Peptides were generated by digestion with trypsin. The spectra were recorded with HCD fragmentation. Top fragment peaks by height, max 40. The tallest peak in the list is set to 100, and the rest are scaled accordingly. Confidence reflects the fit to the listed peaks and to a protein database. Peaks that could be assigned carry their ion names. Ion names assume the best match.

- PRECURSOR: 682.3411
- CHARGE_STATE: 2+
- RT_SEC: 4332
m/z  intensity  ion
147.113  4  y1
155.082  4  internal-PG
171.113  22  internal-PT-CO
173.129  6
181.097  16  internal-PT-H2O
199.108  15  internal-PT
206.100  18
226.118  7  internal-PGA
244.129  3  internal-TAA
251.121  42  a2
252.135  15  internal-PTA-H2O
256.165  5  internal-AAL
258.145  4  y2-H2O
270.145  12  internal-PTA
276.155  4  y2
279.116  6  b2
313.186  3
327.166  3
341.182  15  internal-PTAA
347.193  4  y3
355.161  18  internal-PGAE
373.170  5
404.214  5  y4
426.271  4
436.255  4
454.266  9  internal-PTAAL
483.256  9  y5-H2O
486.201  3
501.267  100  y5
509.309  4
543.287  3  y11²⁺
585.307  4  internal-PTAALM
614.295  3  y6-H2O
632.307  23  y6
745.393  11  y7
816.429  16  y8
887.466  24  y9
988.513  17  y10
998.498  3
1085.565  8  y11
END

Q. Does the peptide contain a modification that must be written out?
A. No, there is none to report.

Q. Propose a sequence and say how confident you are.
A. MFPTAALMPGAEK
How sure: very strong